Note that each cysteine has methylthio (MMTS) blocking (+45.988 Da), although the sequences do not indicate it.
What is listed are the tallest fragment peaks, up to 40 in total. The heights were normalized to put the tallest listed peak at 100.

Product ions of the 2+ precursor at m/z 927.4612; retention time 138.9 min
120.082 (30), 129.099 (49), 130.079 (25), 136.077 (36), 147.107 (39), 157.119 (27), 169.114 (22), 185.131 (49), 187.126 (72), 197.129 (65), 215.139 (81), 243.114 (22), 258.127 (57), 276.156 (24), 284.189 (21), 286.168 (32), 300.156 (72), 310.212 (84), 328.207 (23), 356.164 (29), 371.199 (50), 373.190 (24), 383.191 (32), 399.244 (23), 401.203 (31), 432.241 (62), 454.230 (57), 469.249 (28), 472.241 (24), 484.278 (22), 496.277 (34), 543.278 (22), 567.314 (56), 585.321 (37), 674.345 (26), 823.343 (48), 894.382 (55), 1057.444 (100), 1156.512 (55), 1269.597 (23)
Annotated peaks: 276.156: y2 +EK; 432.241: y4 +GV; 674.345: y6 +NQ; 823.343: y7 +C; 894.382: y8 +A; 1057.444: y9 +Y; 1156.512: y10 +V; 1269.597: y11 +L; 215.139: b2 +LT; 585.321: b6; 543.278: y5-NH3; 197.129: b2-H2O; 310.212: b3-H2O; 496.277: b5-H2O; 567.314: b6-H2O; 300.156: internal LAD; 401.203: internal TLAD; 136.077: imm Y
Peptide: LTLADALVYACNQGVEK
Conf.: near certain, 99%
Modified residues: only the fixed ones
Chemical formula: C80H132N20O26S2
Theoretical neutral mass: 1852.9063 Da
Precursor mass error: +0.8 ppm
Matched intensity: 55%
Measured neutral mass: 1852.908 Da
Residues whose order the peaks leave open: L1-T2, L3-A6, N12-Q13, G14-V15, E16-K17

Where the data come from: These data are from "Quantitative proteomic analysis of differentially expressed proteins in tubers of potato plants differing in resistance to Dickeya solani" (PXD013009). This sample is of Solanum tuberosum origin. Lyophilized tuber tissue solubilized in ammonium bicarbonate/SDS, acetone precipitated, Lys-C and trypsin digested; nanoACQUITY BEH C18 nano-LC (5-35% acetonitrile, 180 min) coupled to Q Exactive, data-dependent MS/MS. Digestion protease: trypsin. The instrument was Q Exactive.